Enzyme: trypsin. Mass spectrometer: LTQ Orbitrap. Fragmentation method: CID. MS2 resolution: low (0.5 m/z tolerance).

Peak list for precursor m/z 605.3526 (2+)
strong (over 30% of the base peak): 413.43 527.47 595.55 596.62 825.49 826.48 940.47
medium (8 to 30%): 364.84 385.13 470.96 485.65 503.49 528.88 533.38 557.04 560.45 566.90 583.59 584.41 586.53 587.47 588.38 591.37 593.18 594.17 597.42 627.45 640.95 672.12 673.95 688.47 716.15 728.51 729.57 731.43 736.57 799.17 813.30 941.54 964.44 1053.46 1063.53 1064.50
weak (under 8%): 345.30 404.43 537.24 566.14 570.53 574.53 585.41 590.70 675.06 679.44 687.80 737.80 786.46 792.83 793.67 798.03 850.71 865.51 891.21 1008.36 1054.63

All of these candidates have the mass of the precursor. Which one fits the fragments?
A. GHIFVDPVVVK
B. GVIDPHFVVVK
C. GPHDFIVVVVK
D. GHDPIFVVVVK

The answer is B.

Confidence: 0.99
Fragment ions:
345.30 y3
364.84 y6(2+)
385.13 b4
413.43 y7(2+)
470.96 y8(2+)
527.47 y9(2+)
591.37 y5
596.62 precursor-18(2+)
728.51 y6
825.49 y7
826.48 y7 M+1
865.51 b8
940.47 y8
941.54 y8 M+1
964.44 b9
1053.46 y9
1054.63 y9 M+1
1063.53 b10
1064.50 b10 M+1